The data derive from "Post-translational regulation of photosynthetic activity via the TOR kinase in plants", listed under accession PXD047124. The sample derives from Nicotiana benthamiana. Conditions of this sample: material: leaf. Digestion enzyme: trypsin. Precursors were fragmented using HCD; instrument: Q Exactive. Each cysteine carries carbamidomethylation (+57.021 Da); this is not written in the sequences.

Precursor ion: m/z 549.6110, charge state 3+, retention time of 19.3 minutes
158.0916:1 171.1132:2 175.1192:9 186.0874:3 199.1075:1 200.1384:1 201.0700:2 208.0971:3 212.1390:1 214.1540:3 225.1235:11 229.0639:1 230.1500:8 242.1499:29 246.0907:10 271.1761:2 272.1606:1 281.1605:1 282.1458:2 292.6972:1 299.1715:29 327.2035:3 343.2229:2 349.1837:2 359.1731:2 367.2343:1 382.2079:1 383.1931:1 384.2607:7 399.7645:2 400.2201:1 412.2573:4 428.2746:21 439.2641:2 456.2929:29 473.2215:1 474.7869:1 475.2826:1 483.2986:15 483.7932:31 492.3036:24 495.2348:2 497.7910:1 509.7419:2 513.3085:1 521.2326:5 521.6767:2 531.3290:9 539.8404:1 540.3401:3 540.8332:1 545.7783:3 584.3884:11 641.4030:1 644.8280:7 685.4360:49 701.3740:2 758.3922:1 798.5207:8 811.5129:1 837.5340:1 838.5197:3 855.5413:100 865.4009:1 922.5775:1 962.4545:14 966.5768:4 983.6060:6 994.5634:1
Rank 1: MNLPTKPSGSIGDSSR - probable, 90%
Molecular formula: C67H115N21O25S | Precursor error: +1.1 ppm | Matched intensity: 12% | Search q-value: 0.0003 | Precursor neutral mass: 1645.811 Da | Stretches of unproven order: P4-T5, S8-I11, G12-D13
Fragment assignments: 175.12 y(1), 349.18 y(3), 521.23 y(5), 865.40 y(9), 962.45 y(10), 545.78 y(11)^2, 644.83 y(13)^2, 701.37 y(14)^2, 758.39 y(15)^2, 246.09 b(2), 359.17 b(3), 158.09 y(1)-NH3, 473.22 y(10)-NH3^2, 229.06 b(2)-NH3